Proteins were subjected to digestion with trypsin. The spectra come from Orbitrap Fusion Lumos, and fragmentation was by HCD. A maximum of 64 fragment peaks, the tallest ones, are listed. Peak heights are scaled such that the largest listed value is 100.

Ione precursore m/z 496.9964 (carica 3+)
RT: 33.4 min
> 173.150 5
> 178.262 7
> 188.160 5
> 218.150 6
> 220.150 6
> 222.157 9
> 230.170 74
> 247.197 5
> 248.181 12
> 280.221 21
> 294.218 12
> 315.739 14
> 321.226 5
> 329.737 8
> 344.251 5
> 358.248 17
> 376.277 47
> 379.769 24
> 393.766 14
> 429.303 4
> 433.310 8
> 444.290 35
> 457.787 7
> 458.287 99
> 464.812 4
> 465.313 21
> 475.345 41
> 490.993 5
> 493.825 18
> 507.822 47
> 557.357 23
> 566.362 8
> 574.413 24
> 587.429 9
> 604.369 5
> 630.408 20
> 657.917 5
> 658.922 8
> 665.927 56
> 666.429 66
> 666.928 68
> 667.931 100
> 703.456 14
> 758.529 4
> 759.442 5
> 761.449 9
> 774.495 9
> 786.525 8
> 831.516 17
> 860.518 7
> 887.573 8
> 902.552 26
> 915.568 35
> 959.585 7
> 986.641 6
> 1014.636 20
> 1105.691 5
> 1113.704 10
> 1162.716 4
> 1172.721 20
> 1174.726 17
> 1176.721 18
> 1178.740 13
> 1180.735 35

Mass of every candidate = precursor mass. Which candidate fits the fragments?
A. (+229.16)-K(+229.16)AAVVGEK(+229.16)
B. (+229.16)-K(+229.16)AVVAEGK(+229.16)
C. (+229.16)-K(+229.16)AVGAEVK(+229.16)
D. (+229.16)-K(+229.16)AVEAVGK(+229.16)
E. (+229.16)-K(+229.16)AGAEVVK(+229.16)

Answer: E ((+229.16)-K(+229.16)AGAEVVK(+229.16)). Matches (b and y ions) = 8 for A, 8 for B, 11 for C, 8 for D and 19 for E.

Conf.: almost certain, 99%
Fragment annotation: {"intact tag": 230.170, "b1²⁺": 294.218, "b2-NH3²⁺": 321.226, "b2²⁺": 329.737, "b3²⁺": 358.248, "y1": 376.277, "b4²⁺": 393.766, "b5²⁺": 458.287, "y2": 475.345, "p-H2O³⁺": 490.993, "b6²⁺": 507.822, "b7²⁺": 557.357, "y3": 574.413, "b1": 587.429, "y4": 703.456, "a4": 758.529, "y5": 774.495, "b4": 786.525, "y6": 831.516, "a5": 887.573, "y7": 902.552, "b5": 915.568, "a6": 986.641, "b6": 1014.636, "b7": 1113.704}